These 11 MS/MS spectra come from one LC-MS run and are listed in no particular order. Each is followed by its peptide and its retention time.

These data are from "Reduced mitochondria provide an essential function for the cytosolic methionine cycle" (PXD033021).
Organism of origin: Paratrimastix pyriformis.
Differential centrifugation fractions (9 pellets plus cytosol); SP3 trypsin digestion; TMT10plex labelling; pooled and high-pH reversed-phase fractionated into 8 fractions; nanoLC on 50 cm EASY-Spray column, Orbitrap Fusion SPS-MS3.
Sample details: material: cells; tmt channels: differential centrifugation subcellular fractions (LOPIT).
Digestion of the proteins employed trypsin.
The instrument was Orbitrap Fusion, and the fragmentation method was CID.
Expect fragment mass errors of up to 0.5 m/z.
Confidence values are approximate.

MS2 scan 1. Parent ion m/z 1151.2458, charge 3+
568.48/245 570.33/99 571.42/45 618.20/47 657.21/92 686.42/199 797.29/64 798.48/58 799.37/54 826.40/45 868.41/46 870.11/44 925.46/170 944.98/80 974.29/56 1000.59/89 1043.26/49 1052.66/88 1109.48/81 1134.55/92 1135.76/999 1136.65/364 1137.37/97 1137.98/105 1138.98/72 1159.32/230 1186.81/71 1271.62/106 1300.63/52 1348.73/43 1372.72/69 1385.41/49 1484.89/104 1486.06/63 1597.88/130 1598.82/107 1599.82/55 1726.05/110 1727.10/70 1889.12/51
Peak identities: 797.29 y4 | 868.41 y5 | 925.46 y6 | 1135.76 y8 | 568.48 y8 2+ | 618.20 y9 2+ | 1348.73 y10 | 570.33 b4 | 657.21 b5 | 1000.59 b8 | 1186.81 b9 | 1300.63 b10 | 686.42 b11 2+ | 1484.89 b12 | 1597.88 b13 | 1726.05 b14 | 1889.12 b15 | 944.98 b15 2+ | 1052.66 b17 2+ | 1109.48 b18 2+ | 1159.32 b19 2+ | 571.42 b4 iso1 | 1136.65 y8 iso1 | 1486.06 b12 iso1 | 1598.82 b13 iso1
Top candidate: (+229.16)-GSPVSPDMWNALLQYNTNVPLGAC(+57.02)TC(+57.02)K(+229.16), 99%
Eluted at 157.1 min

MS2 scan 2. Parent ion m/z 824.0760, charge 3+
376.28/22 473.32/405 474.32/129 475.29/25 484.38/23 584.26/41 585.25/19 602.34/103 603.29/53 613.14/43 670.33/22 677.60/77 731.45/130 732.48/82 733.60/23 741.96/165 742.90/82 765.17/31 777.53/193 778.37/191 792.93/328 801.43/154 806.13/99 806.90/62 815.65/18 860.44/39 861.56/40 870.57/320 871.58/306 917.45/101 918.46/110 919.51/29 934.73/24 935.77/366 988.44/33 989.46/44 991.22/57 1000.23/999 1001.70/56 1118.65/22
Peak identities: 376.28 y1 | 473.32 y2 | 602.34 y3 | 731.45 y4 | 860.44 y5 | 917.45 y6 | 988.44 y7 | 670.33 b4 | 484.38 b7 2+ | 677.60 b11 2+ | 741.96 b12 2+ | 777.53 b13 2+ | 806.13 b14 2+ | 870.57 b15 2+ | 584.26 y3-H2O | 861.56 b15-H2O 2+ | 474.32 y2 iso1 | 585.25 y3-H2O iso1 | 603.29 y3 iso1
Top candidate: (+229.16)-HFGVAEPAGEEEAGEEEPK(+229.16), 99%
Eluted at 72.7 min

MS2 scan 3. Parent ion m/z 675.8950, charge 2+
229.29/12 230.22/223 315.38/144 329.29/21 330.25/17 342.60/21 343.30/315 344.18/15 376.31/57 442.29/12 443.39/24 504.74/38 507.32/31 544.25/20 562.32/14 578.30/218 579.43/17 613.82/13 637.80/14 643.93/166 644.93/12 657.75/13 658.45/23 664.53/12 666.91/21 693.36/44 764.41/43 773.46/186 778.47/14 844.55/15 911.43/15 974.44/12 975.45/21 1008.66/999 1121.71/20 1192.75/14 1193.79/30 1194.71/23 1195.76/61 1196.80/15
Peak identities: 376.31 y1 | 507.32 y2 | 578.30 y3 | 693.36 y4 | 764.41 y5 | 1008.66 y7 | 504.74 y7 2+ | 343.30 b1 | 658.45 b4 | 773.46 b5 | 975.45 b7 | 315.38 a1 | 666.91 p-H2O 2+ | 579.43 y3 iso1
Top candidate: (+229.16)-IPFADAMK(+229.16), 99%
Eluted at 112.5 min

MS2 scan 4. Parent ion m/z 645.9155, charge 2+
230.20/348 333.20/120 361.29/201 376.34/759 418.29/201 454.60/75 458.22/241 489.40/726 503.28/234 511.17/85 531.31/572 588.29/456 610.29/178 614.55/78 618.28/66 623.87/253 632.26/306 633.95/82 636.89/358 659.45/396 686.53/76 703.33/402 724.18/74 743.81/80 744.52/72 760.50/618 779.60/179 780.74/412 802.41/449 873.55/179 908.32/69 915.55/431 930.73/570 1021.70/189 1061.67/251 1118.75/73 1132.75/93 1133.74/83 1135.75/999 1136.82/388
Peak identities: 376.34 y1 | 489.40 y2 | 588.29 y3 | 659.45 y4 | 760.50 y5 | 873.55 y6 | 930.73 y7 | 361.29 b1 | 418.29 b2 | 531.31 b3 | 632.26 b4 | 703.33 b5 | 802.41 b6 | 915.55 b7 | 614.55 b4-H2O | 333.20 a1 | 503.28 a3 | 636.89 p-H2O 2+
Top candidate: (+229.16)-MGLTAVLK(+229.16), 99%
Eluted at 107.9 min

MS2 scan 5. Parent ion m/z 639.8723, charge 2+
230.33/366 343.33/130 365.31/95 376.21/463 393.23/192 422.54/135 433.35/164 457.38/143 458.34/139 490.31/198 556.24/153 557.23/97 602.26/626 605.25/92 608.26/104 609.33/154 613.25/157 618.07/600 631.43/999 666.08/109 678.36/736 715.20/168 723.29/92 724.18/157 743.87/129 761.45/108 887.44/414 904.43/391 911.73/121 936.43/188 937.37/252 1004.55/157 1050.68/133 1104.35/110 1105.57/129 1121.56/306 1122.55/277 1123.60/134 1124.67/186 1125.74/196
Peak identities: 666.08 y6 | 723.29 y7 | 936.43 y9 | 343.33 b1 | 457.38 b2 | 556.24 b3 | 613.25 b4
Top candidate: (+229.16)-LNVGFTAATR, 99%
Eluted at 88.8 min

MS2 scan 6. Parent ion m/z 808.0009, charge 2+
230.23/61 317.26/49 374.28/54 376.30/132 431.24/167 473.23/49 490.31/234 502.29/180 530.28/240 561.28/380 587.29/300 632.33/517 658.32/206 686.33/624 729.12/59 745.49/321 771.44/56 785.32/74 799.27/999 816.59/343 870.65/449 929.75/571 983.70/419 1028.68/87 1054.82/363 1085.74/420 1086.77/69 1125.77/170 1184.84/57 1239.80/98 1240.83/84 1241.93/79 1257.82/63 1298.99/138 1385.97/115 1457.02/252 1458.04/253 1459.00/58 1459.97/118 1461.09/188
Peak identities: 376.30 y1 | 490.31 y2 | 561.28 y3 | 632.33 y4 | 745.49 y5 | 816.59 y6 | 929.75 y7 | 1028.68 y8 | 1085.74 y9 | 1184.84 y10 | 1298.99 y12 | 317.26 b1 | 374.28 b2 | 431.24 b3 | 530.28 b4 | 587.29 b5 | 686.33 b6 | 870.65 b8 | 983.70 b9 | 1054.82 b10 | 1125.77 b11 | 1239.80 b12 | 473.23 y2-NH3 | 502.29 a4 | 771.44 a7 | 799.27 p-H2O 2+ | 1086.77 y9 iso1 | 1240.83 b12 iso1
Top candidate: (+229.16)-SGGVGVIALAANK(+229.16), 99%
Eluted at 102.4 min

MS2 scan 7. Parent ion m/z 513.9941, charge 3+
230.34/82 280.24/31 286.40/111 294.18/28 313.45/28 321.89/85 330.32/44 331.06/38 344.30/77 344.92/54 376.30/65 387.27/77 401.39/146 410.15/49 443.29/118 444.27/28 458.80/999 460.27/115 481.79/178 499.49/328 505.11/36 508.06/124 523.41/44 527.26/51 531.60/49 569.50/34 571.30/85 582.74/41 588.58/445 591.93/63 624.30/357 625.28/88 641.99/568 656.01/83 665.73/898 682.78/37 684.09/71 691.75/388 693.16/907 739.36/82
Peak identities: 376.30 y1 | 523.41 y2 | 624.30 y3 | 739.36 y4 | 294.18 b1 2+ | 401.39 b3 2+ | 458.80 b4 2+ | 582.74 b6 2+ | 508.06 p-H2O 3+ | 625.28 y3 iso1
Top candidate: (+229.16)-K(+229.16)TLDTFK(+229.16), 99%
Eluted at 74.4 min

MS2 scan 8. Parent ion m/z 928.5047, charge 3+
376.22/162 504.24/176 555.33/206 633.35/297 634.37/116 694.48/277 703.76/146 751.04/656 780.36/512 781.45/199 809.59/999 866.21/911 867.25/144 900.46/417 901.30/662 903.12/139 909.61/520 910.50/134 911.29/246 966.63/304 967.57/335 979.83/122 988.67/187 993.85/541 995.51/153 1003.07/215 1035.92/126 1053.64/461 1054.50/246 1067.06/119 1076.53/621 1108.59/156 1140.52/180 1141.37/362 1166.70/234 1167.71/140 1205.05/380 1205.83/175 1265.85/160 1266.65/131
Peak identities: 376.22 y1 | 504.24 y2 | 633.35 y3 | 780.36 y4 | 966.63 y5 | 1053.64 y6 | 1166.70 y7 | 1265.85 y8 | 995.51 b7 | 1108.59 b8 | 703.76 b11 2+ | 809.59 b13 2+ | 909.61 b15 2+ | 1076.53 b17 2+ | 1140.52 b18 2+ | 1205.05 b19 2+ | 694.48 b11-H2O 2+ | 751.04 b12-H2O 2+ | 900.46 b15-H2O 2+ | 1067.06 b17-H2O 2+ | 866.21 b14 2+ or b6 | 634.37 y3 iso1 | 781.45 y4 iso1 | 1054.50 y6 iso1 | 1167.71 y7 iso1 | 1266.65 y8 iso1
Top candidate: (+229.16)-AHC(+57.02)GPNELPLSIVLSWFEQK(+229.16), 99%
Eluted at 172.1 min

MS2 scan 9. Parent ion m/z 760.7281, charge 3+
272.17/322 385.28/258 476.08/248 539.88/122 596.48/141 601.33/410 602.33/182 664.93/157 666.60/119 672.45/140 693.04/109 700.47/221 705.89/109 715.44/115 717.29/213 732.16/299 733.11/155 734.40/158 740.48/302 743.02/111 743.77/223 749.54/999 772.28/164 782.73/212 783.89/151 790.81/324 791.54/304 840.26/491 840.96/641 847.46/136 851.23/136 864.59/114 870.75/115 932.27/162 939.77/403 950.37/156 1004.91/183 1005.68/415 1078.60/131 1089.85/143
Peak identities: 272.17 y2 | 385.28 y3 | 601.33 y5 | 700.47 y6 | 847.46 y7 | 715.44 y12 2+ | 950.37 b6 | 1078.60 b7 | 539.88 b7 2+ | 596.48 b8 2+ | 717.29 b10 2+ | 790.81 b11 2+ | 840.26 b12 2+ | 1004.91 b15 2+ | 939.77 b14-H2O 2+
Top candidate: (+229.16)-QC(+57.02)TTMVQLNQFVSELPR, 99%
Eluted at 136.1 min

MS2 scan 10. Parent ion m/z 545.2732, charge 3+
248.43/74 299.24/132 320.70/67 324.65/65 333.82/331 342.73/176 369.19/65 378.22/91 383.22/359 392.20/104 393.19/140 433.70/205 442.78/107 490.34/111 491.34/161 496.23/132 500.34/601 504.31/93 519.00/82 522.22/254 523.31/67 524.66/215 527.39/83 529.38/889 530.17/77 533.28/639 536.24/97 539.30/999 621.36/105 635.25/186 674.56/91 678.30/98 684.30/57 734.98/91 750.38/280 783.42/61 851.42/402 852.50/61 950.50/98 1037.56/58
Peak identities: 393.19 y3 | 522.22 y4 | 635.25 y5 | 750.38 y6 | 851.42 y7 | 950.50 y8 | 1037.56 y9 | 496.23 b2 | 299.24 b3 2+ | 684.30 b4 | 342.73 b4 2+ | 783.42 b5 | 392.20 b5 2+ | 442.78 b6 2+ | 500.34 b7 2+ | 621.36 b9 2+ | 504.31 y4-H2O | 433.70 b6-H2O 2+ | 491.34 b7-H2O 2+ | 539.30 p-H2O 3+ | 523.31 y4 iso1 | 852.50 y7 iso1
Top candidate: (+229.16)-EHTSVTDLESMR, 99%
Eluted at 64.6 min

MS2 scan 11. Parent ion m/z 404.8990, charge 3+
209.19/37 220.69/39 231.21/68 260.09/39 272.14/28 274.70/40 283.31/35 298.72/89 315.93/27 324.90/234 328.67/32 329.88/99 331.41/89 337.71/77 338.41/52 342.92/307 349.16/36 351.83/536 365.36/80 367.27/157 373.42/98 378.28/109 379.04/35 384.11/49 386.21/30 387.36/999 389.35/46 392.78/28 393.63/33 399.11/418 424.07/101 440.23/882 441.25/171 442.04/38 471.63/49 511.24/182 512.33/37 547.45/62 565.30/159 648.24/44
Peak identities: 272.14 y2 | 440.23 y4 | 220.69 y4 2+ | 511.24 y5 | 648.24 y6 | 324.90 y6 2+ | 424.07 y8 2+ | 367.27 b1 | 565.30 b3 | 351.83 b4 2+ | 387.36 b5 2+ | 342.92 b4-H2O 2+ | 378.28 b5-H2O 2+ | 399.11 p-H2O 3+ | 441.25 y4 iso1 | 512.33 y5 iso1
Top candidate: (+229.16)-HPTHAPAPR, 99%
Eluted at 23.6 min